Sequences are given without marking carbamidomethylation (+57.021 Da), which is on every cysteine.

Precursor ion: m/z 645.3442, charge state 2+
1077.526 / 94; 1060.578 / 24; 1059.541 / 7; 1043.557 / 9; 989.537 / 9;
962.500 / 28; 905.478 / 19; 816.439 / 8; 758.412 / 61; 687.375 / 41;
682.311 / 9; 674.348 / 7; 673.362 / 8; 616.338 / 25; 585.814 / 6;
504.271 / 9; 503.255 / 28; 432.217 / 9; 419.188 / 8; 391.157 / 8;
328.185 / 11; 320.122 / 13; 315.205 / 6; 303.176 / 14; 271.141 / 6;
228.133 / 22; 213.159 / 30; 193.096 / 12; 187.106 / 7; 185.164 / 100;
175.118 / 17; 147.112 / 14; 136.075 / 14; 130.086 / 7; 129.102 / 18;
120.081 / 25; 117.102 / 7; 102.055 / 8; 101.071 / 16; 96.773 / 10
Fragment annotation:
y_1	175.118
y_2	303.176
y_3	432.217
y_4	503.255
y_5	616.338
y_6	687.375
y_7	758.412
y_8	905.478
y_9	962.500
y_10	1077.526
b_2	213.159
b_3	328.185
b_7	674.348
a_2	185.164
internal-DGF	320.122
internal-DGFA	391.157
immonium Q	101.071
immonium E	102.055
immonium F	120.081
Top hit: VIDGFAAIAEQR (almost certain)
Calculated mass: 1288.6776 Da
Precursor error: -2.9 ppm
Share of listed intensity explained: 72%
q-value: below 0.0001
Neutral mass: 1288.674 Da
Order not shown by the fragments: V1-I2

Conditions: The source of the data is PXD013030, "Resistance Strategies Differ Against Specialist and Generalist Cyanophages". Sample details: organism: Synechococcus; treatment: cyanophage infection. Protein cleavage by trypsin. Spectra were recorded on Q Exactive using HCD fragmentation.